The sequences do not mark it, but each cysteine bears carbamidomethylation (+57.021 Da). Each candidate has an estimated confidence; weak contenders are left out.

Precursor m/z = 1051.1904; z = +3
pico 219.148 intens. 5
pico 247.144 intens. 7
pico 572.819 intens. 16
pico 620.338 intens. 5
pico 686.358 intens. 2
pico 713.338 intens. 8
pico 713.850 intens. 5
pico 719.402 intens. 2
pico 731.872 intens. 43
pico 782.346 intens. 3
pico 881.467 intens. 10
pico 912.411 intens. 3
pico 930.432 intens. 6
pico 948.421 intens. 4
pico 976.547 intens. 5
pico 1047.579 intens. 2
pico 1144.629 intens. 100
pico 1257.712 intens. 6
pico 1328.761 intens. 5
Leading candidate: EDPRDAFVSNTFDSLEALPAGSIVGTSSLR (prob. 90%)
Modified residues: none | Formula: C136H215N37O49 | Precursor error: +0.8 ppm | Matched intensity: 70% | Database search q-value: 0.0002 | Precursor neutral mass: 3150.549 Da
Fragment annotation:
620.34: y6
719.40: y7 +V
976.55: y10 +GSI
1047.58: y11 +A
1144.63: y12 +P
572.82: y12²⁺
1257.71: y13 +L
1328.76: y14 +A
930.43: b8
912.41: b16²⁺
782.35: b14-H2O²⁺
219.15: internal FV-CO
247.14: internal FV
686.36: internal PRDAFV

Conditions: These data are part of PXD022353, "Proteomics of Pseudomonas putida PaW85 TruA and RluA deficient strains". Organism(s): Pseudomonas putida KT2440. The proteins underwent trypsin digestion. Instrument of acquisition: LTQ Orbitrap XL.